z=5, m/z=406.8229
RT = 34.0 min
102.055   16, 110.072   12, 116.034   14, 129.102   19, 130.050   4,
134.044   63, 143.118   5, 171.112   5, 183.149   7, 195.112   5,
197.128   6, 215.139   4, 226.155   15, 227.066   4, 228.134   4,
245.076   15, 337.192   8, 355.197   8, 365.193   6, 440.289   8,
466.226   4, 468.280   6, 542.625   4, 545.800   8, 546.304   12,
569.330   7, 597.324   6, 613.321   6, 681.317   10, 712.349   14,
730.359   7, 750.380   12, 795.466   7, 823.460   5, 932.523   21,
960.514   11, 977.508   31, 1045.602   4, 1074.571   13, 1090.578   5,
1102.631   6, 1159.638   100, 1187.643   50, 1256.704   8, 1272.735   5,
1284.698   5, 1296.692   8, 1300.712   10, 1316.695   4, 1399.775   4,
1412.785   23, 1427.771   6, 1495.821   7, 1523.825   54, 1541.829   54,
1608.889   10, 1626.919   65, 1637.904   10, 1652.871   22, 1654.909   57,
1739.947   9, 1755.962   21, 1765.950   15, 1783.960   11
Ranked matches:
  IGGLHC(+57.02)RPAKPLPKEIED (prob. 0.90)
Modified residues: carbamidomethylation on C6; Error: +0.1 ppm; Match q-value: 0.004; Taxon: Mus musculus; Precursor neutral mass: 2029.078 Da
Marked peaks:
mz,ion
102.055,immonium E
110.072,immonium H
116.034,y1-H2O
134.044,y1
143.118,a2
171.112,b2
228.134,b3
245.076,y2-H2O
355.197,int PKE
365.193,int GGLH
468.280,int LPKE
545.800,b10^2
597.324,int PKEIE
712.349,y6-H2O
730.359,y6
1187.643,b11
1626.919,a15
1654.909,b15

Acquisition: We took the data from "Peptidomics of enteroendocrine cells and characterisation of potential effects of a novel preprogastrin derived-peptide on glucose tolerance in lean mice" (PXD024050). Sample source (organism): Mus musculus. No protease was used to prepare these peptides. Analysis was carried out on Q Exactive.